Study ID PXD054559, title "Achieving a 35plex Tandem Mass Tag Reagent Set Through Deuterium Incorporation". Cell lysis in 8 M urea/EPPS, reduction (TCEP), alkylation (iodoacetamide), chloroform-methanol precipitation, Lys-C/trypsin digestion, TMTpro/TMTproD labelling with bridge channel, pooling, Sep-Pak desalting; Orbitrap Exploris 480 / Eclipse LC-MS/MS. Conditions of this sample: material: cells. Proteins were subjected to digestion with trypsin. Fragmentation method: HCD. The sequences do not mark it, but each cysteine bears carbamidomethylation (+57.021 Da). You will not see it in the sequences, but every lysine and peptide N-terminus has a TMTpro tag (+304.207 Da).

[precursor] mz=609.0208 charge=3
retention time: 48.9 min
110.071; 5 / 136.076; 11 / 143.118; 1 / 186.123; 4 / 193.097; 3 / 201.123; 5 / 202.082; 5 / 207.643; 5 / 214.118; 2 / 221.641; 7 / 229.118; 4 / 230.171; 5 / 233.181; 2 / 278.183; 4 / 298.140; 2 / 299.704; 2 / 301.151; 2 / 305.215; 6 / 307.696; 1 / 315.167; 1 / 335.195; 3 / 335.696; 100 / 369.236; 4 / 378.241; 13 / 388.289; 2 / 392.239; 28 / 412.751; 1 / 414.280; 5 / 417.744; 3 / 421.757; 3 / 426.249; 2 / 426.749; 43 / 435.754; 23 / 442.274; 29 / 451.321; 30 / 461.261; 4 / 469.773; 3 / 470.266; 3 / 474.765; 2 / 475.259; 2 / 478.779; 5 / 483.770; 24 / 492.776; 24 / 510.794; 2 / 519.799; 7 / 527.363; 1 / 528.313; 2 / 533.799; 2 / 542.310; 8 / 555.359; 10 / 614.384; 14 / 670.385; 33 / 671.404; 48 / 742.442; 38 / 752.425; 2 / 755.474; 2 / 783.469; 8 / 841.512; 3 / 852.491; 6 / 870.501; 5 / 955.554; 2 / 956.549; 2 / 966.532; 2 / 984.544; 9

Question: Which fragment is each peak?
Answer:
  335.696 b3^2
  671.404 y3
  426.749 b5-H2O^2
  742.442 y4
  670.385 b3
  451.321 y1
  442.274 b1
  392.239 b4^2
  492.776 b6^2
  483.770 b6-H2O^2
  435.754 b5^2
  614.384 y2
  136.076 immonium Y
  555.359 b2
  984.544 b6
  542.310 b7^2
  783.469 b4
  221.641 b1^2
  852.491 b5-H2O
  305.215 intact tag
  414.280 a1
  870.501 b5
  110.071 immonium H
  202.082 int SN
  201.123 int LS
  186.123 int NV-CO
  278.183 b2^2
  229.118 int LD
  841.512 y5
  966.532 b6-H2O
  755.474 a4
  301.151 int SNV
  214.118 int NV
  956.549 a6
  533.799 b7-NH3^2
  955.554 y6
  315.167 int LSN
  527.363 a2
  307.696 y2^2

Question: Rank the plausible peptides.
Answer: HLDLSNVAGYK
How sure: almost certain

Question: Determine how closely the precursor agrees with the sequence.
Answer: We calculate m/z 609.0203, so the error is +0.8 ppm.

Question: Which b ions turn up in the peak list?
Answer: b1, b2, b3, b4, b5, b6 and b7.